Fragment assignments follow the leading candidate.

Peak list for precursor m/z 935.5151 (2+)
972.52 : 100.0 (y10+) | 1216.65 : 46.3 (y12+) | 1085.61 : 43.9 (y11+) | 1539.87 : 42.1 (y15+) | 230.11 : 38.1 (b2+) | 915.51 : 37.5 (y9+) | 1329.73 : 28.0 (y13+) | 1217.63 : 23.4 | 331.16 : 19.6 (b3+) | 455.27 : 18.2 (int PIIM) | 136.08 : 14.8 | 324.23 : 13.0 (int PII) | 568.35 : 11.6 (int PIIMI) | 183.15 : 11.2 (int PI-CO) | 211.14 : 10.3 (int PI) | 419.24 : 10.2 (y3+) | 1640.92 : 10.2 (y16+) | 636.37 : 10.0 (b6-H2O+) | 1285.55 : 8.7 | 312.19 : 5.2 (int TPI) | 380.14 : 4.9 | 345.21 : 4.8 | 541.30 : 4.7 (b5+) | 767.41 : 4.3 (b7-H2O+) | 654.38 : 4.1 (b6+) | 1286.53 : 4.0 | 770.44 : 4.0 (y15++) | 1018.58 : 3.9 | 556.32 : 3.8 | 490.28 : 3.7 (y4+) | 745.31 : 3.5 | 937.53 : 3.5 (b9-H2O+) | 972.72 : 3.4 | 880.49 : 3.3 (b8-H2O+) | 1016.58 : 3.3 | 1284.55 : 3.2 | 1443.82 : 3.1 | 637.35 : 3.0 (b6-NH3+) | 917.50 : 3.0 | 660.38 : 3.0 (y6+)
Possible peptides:
#1 TQTPIIMIGPGTGLAPFR, probability 99%
Theoretical neutral mass: 1869.0182 Da
Error: -1.4 ppm
Bond coverage: 10 of 17
Stretches of unproven order: T1-Q2, P4-I5, P10-T12, G13-L14, P16-R18

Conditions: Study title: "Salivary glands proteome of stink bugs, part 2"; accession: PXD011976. Sample organism: Nezara viridula. Recorded for this sample: material: salivary glands; sex and stage: mature female; extract: soluble protein extract, trypsin digest. Protease used: trypsin. Source instrument: Q Exactive Plus.